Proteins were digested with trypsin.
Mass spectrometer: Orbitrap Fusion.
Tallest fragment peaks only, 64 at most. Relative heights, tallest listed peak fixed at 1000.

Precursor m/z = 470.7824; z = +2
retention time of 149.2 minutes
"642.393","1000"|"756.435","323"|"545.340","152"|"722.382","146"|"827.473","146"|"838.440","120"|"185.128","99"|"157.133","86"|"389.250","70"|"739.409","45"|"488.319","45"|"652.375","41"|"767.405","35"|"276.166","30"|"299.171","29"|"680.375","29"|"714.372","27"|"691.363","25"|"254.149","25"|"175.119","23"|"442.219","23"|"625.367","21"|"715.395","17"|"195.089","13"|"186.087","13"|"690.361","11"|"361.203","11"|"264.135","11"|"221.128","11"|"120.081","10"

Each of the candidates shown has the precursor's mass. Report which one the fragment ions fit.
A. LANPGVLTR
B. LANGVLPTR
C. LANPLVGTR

The answer is A, LANPGVLTR. b and y ions matched: 10 for A, 7 for B and 8 for C.

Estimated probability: 99%
Annotated peaks: 157.133 a2, 175.119 y1, 185.128 b2, 186.087 int. AN, 254.149 int. PGV, 276.166 y2, 299.171 b3, 389.250 y3, 488.319 y4, 545.340 y5, 625.367 y6-17, 642.393 y6, 739.409 y7-17, 756.435 y7, 827.473 y8